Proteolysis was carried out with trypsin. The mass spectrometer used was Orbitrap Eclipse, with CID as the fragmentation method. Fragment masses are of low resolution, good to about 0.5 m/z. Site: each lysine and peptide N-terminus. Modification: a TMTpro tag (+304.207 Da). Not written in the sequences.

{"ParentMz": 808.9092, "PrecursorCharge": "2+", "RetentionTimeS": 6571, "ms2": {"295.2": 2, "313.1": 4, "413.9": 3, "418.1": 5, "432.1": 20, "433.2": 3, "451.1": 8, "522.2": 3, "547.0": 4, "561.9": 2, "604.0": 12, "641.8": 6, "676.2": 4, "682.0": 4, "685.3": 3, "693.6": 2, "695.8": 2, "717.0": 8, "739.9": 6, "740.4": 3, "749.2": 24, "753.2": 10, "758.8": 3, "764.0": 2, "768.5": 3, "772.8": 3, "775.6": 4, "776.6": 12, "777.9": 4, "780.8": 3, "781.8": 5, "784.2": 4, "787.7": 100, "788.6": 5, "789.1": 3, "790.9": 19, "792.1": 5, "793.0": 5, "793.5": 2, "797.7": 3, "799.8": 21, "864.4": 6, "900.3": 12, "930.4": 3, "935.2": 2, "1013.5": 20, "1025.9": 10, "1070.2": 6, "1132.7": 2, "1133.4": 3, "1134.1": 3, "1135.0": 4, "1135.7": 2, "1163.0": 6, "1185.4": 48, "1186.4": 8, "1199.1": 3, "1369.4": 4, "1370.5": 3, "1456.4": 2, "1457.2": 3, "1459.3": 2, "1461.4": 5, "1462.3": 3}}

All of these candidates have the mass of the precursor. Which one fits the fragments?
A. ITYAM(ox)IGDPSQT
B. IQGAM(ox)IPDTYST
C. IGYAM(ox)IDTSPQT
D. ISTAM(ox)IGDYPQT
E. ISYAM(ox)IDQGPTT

ITYAM(ox)IGDPSQT, candidate A. Matching b and y ions: 15 for A, 2 for B, 5 for C, 4 for D and 3 for E.

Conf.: firm
Peak assignments:
  1185.4 b8
  799.8 precursor-H2O²⁺
  1013.5 b6
  432.1 y4
  900.3 b5
  604.0 y6
  753.2 b4
  1186.4 b8 13C
  717.0 y7
  1070.2 b7
  864.4 y8
  418.1 b1
  1369.4 b10
  547.0 y5
  682.0 b3
  413.9 y4-H2O
  1370.5 b10 13C
  433.2 y4 13C
  935.2 y9